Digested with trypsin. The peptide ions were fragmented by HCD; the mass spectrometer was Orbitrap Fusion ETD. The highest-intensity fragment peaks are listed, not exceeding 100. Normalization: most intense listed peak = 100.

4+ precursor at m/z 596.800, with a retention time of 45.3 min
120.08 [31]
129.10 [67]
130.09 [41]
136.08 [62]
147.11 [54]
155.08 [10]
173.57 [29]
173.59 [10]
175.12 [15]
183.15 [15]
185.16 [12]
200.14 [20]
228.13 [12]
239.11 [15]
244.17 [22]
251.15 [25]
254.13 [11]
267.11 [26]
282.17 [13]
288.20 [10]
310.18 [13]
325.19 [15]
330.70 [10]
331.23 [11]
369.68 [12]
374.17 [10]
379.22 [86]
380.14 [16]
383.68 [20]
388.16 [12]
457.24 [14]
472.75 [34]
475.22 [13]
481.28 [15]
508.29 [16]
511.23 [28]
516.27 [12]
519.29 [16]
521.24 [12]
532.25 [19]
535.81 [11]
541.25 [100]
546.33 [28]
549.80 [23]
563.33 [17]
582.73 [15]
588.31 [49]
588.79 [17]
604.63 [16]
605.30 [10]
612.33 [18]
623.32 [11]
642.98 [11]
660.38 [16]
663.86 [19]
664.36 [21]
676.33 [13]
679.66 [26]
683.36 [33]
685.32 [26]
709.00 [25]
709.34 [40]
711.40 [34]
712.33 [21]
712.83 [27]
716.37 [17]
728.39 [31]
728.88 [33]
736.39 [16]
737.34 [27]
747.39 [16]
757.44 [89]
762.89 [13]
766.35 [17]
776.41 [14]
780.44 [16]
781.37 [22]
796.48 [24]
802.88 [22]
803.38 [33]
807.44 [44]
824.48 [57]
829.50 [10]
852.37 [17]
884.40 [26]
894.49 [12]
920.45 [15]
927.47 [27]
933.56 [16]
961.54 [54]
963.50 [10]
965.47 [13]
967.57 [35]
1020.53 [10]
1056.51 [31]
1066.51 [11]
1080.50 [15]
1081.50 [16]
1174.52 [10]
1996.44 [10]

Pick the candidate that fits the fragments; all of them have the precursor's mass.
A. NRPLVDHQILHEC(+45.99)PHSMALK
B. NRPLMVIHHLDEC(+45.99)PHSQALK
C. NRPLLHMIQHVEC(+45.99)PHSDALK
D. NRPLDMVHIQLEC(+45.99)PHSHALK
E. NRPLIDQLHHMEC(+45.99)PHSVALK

Answer: B (NRPLMVIHHLDEC(+45.99)PHSQALK). Number of matched b and y ions: 5 for A, 17 for B, 5 for C, 6 for D and 6 for E.

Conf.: 99%
Peaks accounted for: y1 147.11 | y3 331.23 | y5 546.33 | y7 780.44 | y12²⁺ 712.33 | y12³⁺ 475.22 | b4 481.28 | b5 612.33 | b6 711.40 | b7 824.48 | b8 961.54 | b9²⁺ 549.80 | b11²⁺ 663.86 | b12²⁺ 728.39 | b13²⁺ 802.88 | b17³⁺ 685.32 | b18³⁺ 709.00 | y1-H2O 129.10 | y1-NH3 130.09 | b2-NH3 254.13 | b8-NH3²⁺ 472.75 | b11²⁺ M+1 664.36 | b18³⁺ M+1 709.34 | y12²⁺ M+1 712.83 | b12²⁺ M+1 728.88 | b13²⁺ M+1 803.38